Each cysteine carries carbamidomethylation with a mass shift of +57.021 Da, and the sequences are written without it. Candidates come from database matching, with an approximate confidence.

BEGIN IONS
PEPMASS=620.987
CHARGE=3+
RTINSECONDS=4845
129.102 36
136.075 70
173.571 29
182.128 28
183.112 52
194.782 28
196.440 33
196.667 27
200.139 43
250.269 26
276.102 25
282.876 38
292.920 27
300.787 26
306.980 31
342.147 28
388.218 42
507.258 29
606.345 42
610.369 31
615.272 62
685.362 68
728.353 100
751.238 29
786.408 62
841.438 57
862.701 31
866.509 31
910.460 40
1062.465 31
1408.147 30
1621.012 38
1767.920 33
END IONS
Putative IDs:
  DERVDLLSFTGSTHVGK, 90%
PTMs: none
Chemical formula: C80H129N23O28
Intensity explained: 33%
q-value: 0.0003
Protein match: aldehyde dehydrogenase (NAD(+)) (ALDH7A1, A0A671URL5)
Protein positions: 255-271
Measured neutral mass: 1859.939 Da
Labelled peaks: 728.353 -> b6, 685.362 -> y7, 786.408 -> y8, 615.272 -> b5, 841.438 -> b7, 910.460 -> b8-H2O, 129.102 -> y1-H2O

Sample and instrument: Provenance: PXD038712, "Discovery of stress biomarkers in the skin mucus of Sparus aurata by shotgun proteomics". The sample was prepared from Sparus aurata. Sample conditions: material: skin mucus; treatment: hypoxia. Protease: trypsin. The peptides were measured on Q Exactive.